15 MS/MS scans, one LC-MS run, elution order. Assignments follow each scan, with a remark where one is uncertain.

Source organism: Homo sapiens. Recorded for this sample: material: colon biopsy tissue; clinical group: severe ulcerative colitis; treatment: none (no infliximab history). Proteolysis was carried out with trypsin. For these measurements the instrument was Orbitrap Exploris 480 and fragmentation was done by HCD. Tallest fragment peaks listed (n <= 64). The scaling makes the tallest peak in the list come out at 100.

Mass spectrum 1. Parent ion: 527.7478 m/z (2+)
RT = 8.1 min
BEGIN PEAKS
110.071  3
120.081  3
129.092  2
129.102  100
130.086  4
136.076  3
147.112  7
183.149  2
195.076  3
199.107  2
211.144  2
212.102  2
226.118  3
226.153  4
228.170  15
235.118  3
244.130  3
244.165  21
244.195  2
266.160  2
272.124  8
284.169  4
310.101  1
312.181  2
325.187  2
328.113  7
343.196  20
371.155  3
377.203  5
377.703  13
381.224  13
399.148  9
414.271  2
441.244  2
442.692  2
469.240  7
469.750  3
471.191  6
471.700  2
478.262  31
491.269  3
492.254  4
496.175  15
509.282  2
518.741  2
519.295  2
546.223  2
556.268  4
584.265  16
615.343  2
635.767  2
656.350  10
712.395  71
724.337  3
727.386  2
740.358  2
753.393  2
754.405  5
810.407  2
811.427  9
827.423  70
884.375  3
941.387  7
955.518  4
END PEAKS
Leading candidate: (pyro)-ETDAFQPHK (very weak)
Ions assigned:
129.102 → y1-18
381.224 → y3
656.350 → y5
399.148 → b4
147.112 → y1
328.113 → b3
284.169 → y2
492.254 → y4-17
130.086 → y1-17
371.155 → a4
195.076 → b2-18
120.081 → immonium F
491.269 → y4-18
110.071 → immonium H
509.282 → y4
266.160 → y2-18
546.223 → b5
518.741 → p-18^2
727.386 → y6
310.101 → b3-18

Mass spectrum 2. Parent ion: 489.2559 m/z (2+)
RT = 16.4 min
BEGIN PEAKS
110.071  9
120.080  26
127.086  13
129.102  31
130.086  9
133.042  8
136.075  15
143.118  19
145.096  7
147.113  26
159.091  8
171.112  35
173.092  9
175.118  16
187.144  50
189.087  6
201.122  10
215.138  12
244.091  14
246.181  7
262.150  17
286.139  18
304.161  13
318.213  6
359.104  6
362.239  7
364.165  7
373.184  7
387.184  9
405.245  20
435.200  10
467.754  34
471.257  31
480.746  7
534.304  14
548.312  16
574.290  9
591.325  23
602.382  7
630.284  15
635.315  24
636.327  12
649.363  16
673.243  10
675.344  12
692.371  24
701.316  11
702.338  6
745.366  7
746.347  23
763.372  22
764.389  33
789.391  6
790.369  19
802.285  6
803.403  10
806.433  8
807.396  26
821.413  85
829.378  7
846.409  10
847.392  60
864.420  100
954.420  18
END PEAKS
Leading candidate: IGDTWSK(carb)K (strong)
Ions assigned:
864.420 → y7
847.392 → y7-17
171.112 → b2
129.102 → y1-18
807.396 → y6
147.113 → y1
692.371 → y5
591.325 → y4
405.245 → y3
143.118 → a2
790.369 → y6-17
286.139 → b3
675.344 → y5-17
846.409 → y7-18
387.184 → b4
130.086 → y1-17
574.290 → y4-17
159.091 → immonium W
480.746 → p-17^2
789.391 → y6-18
318.213 → y2

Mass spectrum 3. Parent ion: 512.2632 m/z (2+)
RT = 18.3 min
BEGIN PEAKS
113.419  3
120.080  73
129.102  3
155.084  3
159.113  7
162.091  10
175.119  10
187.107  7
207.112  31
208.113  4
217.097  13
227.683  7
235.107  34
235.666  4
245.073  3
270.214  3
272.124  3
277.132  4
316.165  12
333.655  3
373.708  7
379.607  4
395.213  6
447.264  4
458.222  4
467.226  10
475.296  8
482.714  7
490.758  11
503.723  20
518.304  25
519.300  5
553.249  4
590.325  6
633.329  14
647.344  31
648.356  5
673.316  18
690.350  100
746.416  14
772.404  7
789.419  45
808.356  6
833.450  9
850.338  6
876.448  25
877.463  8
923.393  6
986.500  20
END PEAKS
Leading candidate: FSVGDAK(carb)TR (strong)
Ions assigned:
690.350 → y6
120.080 → immonium F
789.419 → y7
235.107 → b2
207.112 → a2
876.448 → y8
518.304 → y4
633.329 → y5
217.097 → b2-18
316.165 → b3-18
175.119 → y1
187.107 → int SV
159.113 → int SV-28
395.213 → y7^2
447.264 → y3
272.124 → int VGD

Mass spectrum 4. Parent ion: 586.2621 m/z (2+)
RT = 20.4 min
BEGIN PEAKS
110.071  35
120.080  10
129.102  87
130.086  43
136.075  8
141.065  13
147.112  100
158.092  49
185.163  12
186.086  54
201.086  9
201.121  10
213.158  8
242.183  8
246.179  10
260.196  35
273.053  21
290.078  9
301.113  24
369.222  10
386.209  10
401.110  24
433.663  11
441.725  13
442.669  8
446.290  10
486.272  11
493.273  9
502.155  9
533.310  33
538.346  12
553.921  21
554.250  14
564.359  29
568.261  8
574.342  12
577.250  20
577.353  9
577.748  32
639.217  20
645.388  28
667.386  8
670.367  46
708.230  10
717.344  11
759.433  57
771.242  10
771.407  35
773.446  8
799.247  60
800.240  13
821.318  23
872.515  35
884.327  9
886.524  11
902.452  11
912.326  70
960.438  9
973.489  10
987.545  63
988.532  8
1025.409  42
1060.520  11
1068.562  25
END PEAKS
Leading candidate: C(pyrocam)EQTHC(cam)IIK (moderate)
Ions assigned:
147.112 → y1
129.102 → y1-18
912.326 → b7
799.247 → b6
670.367 → y5
130.086 → y1-17
1025.409 → b8
260.196 → y2
771.407 → y6
110.071 → immonium H
533.310 → y4
577.748 → p-17^2
401.110 → b3
273.053 → b2
577.250 → p-18^2
639.217 → b5
441.725 → y7-17^2
386.209 → y6^2
502.155 → b4
242.183 → y2-18

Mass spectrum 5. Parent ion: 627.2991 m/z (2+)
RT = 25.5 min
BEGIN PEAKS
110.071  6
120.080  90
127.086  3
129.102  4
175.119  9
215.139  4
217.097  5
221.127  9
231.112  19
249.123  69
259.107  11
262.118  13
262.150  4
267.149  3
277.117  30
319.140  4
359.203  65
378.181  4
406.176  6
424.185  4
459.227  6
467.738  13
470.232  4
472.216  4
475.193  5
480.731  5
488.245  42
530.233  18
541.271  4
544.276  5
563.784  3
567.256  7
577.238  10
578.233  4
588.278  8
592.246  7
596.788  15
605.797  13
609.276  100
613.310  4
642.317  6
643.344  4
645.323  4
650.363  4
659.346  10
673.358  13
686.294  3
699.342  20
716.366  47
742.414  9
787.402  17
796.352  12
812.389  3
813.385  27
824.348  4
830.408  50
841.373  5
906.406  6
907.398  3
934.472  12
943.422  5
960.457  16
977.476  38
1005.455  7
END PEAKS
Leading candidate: EFFNGK(carb)EPSR (strong)
Ions assigned:
120.080 → immonium F
249.123 → a2
359.203 → y3
830.408 → y7
716.366 → y6
488.245 → y4
977.476 → y8
277.117 → b2
813.385 → y7-17
699.342 → y6-17
960.457 → y8-17
262.118 → int FN
259.107 → b2-18
577.238 → b5-18
659.346 → y5
175.119 → y1
406.176 → b3-18
642.317 → y5-17
480.731 → y8-17^2
262.150 → y2
319.140 → int FNG
470.232 → y4-18
472.216 → int NGK(carb)E
424.185 → b3

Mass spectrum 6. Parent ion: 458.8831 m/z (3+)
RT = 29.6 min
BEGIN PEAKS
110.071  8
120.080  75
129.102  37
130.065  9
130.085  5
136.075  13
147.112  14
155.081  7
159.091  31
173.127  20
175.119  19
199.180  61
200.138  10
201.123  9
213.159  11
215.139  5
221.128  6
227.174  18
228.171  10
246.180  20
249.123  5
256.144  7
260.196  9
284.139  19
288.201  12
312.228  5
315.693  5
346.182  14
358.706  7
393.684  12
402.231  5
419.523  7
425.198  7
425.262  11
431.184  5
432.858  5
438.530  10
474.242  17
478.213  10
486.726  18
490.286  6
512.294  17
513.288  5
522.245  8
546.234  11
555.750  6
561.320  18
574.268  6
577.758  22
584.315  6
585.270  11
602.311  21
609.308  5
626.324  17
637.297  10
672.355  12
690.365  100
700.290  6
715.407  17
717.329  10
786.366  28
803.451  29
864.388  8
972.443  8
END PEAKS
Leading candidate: TFT(-h2o)AWC(cam)NSHLR (strong)
Ions assigned:
120.080 → immonium F
159.091 → immonium W
786.366 → y6
175.119 → y1
486.726 → y7^2
512.294 → y4
288.201 → y2
393.684 → y6^2
425.262 → y3
637.297 → y10^2
478.213 → y7-17^2
972.443 → y7
110.071 → immonium H
522.245 → y8^2
425.198 → y10^3
221.128 → a2
609.308 → y5-17
249.123 → b2

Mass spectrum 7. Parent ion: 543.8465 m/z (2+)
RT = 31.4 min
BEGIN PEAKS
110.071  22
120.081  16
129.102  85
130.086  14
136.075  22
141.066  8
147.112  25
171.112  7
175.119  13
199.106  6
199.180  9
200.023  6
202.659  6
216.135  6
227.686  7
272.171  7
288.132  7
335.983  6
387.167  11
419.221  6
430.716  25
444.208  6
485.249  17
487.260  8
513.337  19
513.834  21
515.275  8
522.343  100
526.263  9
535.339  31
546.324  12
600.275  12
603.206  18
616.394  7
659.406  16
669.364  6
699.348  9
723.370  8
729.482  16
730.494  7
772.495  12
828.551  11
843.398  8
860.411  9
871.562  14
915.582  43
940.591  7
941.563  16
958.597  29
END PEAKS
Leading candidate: KSVLLDK(carb)IK (strong)
Ions assigned:
129.102 → y1-18
535.339 → p-17^2
958.597 → y8
147.112 → y1
659.406 → y5
941.563 → y8-17
130.086 → y1-17
871.562 → y7
772.495 → y6
546.324 → y4
940.591 → b8
199.106 → b2-17
216.135 → b2

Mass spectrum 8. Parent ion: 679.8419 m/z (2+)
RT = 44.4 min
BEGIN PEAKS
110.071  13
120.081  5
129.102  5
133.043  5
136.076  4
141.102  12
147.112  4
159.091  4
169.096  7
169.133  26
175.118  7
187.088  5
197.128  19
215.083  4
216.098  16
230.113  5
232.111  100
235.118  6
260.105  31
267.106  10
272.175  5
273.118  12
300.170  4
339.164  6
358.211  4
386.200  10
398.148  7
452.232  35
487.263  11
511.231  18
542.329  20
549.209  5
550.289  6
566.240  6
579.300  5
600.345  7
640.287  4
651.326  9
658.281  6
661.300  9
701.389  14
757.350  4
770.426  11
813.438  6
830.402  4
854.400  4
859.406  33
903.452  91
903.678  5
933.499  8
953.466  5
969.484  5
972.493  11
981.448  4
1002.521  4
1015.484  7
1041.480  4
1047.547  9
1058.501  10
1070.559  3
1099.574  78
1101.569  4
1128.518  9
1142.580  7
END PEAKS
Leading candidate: C(cam)VPVPGESTWVK (weak)
Ions assigned:
232.111 → a2
903.452 → y8
1099.574 → y10
452.232 → y8^2
260.105 → b2
169.133 → int VP-28
197.128 → int VP
550.289 → y10^2
658.281 → int PGESTW
133.043 → a1
129.102 → y1-18
159.091 → immonium W
147.112 → y1
1002.521 → y9

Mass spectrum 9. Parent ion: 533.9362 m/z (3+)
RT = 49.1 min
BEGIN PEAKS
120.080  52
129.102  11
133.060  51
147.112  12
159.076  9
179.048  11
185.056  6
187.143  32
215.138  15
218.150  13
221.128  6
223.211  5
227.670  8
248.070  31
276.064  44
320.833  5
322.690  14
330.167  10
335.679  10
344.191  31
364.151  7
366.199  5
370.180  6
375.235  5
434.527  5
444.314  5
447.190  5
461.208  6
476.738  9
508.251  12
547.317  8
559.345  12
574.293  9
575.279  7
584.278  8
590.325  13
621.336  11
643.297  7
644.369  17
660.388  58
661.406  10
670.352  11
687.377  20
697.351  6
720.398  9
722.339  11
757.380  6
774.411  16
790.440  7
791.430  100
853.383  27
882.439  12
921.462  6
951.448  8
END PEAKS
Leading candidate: LTFDTTFSPNTGK(carb)K (strong)
Ions assigned:
120.080 → immonium F
187.143 → a2
344.191 → y6^2
687.377 → y6
774.411 → y7
215.138 → b2
590.325 → y5
147.112 → y1
129.102 → y1-18
670.352 → y6-17
335.679 → y6-17^2
364.151 → int TFD
757.380 → y7-17
921.462 → y8
375.235 → y3

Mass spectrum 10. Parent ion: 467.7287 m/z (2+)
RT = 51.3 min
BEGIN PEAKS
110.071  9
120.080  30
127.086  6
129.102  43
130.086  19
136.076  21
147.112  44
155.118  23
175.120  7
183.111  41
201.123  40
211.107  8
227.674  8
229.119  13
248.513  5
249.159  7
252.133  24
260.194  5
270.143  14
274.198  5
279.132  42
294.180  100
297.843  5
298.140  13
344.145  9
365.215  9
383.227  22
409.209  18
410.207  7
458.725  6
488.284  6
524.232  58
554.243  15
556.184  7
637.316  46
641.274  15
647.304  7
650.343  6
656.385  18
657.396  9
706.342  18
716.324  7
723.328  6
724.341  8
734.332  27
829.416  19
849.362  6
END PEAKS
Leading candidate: DLS(-h2o)LDDFK (moderate); else D(-h2o)LSLDDFK (very weak)
Ions assigned (top candidate):
294.180 → y2
524.232 → y4
637.316 → y5
147.112 → y1
129.102 → y1-18
183.111 → int LS(-h2o)
201.123 → a2
120.080 → immonium F
155.118 → int LS(-h2o)-28
130.086 → y1-17
706.342 → y6
409.209 → y3
641.274 → b6
270.143 → a3
298.140 → b3
229.119 → b2
344.145 → int LDD
211.107 → b2-18
458.725 → p-18^2

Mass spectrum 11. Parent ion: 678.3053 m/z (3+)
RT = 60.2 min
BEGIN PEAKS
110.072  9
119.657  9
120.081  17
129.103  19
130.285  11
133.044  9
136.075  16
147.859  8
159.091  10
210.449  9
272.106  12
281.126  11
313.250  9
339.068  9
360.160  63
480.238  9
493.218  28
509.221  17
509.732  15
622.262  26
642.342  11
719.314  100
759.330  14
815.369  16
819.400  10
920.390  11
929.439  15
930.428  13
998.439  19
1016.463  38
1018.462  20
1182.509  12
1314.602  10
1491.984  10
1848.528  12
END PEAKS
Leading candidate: C(pyrocam)KPGFWGLSPSNPEGC(cam)TR (weak)
Ions assigned:
719.314 → y6
360.160 → y6^2
1016.463 → b9
493.218 → y4
622.262 → y5
120.081 → immonium F
509.221 → y9^2
929.439 → b8
759.330 → b6
272.106 → b2
920.390 → y8
1314.602 → b12
159.091 → immonium W
133.044 → immonium C(cam)

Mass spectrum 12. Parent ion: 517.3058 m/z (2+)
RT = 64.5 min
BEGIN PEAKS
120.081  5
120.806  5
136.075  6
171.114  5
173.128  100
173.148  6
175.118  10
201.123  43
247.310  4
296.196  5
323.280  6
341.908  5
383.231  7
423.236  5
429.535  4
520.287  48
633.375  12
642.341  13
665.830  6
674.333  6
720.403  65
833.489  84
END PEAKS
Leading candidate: TVISLPTFR (very strong)
Ions assigned:
173.128 → a2
833.489 → y7
720.403 → y6
520.287 → y4
201.123 → b2
633.375 → y5
175.118 → y1
383.231 → b4-18
423.236 → y3
296.196 → b3-18
120.081 → immonium F

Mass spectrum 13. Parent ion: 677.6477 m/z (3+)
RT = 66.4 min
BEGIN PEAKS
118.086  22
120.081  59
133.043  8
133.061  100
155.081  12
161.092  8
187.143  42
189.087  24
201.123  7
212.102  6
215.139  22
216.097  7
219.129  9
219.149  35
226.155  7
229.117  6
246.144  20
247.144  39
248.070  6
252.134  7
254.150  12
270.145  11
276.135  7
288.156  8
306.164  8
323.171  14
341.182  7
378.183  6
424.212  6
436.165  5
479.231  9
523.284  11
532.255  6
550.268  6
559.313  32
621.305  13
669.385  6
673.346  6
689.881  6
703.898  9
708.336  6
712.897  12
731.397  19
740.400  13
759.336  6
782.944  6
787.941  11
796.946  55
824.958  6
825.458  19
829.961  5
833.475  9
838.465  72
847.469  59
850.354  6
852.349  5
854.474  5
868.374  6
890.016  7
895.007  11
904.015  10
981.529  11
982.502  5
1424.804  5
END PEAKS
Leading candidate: FVMTAASC(cam)FQSQNPGVSTV (very strong)
Ions assigned:
120.081 → immonium F
247.144 → b2
219.149 → a2
559.313 → y6
118.086 → y1
621.305 → b6
254.150 → int PGV
479.231 → b4
306.164 → y3
133.043 → immonium C(cam)
288.156 → y3-18
201.123 → y2-18
341.182 → int PGVS
850.354 → b8-18
708.336 → b7
550.268 → b5
868.374 → b8
378.183 → b3
673.346 → y7
532.255 → b5-18
436.165 → int C(cam)FQ

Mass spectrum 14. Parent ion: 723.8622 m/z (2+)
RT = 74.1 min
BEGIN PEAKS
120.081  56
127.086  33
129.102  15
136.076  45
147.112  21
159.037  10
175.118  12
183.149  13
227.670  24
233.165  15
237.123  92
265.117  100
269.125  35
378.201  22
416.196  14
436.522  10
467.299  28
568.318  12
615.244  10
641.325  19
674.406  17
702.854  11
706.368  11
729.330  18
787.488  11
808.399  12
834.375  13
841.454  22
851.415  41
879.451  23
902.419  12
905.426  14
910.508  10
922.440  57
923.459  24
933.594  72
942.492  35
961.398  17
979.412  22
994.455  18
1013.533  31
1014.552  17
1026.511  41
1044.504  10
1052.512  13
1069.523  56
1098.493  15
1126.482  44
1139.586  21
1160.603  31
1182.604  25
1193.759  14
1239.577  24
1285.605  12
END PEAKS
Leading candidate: TYIFAGDK(carb)FWR (strong)
Ions assigned:
265.117 → b2
237.123 → a2
922.440 → y7
1069.523 → y8
120.081 → immonium F
136.076 → immonium Y
851.415 → y6
1182.604 → y9
378.201 → b3
905.426 → y7-17
834.375 → y6-17
175.118 → y1

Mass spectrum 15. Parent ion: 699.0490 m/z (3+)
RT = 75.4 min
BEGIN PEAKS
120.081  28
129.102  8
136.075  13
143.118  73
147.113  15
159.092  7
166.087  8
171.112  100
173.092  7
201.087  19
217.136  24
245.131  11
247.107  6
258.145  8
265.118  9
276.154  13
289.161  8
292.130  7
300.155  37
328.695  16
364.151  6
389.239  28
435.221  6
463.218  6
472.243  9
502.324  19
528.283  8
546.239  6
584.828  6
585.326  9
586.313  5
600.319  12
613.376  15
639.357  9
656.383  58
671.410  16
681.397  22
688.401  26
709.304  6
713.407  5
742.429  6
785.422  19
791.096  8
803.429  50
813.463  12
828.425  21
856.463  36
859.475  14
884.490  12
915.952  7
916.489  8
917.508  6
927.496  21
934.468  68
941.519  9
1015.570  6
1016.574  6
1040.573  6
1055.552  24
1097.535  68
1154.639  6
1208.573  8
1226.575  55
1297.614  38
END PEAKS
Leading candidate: MIAGQVLDINLAAEPK(carb)VNR (strong)
Ions assigned:
656.383 → y5
856.463 → y7
217.136 → a2
1055.552 → b10
828.425 → b8
927.496 → y8
785.422 → y6
328.695 → y5^2
600.319 → b6
245.131 → b2
941.519 → b9
639.357 → y5-17
289.161 → y2
1040.573 → y9
1154.639 → y10
713.407 → b7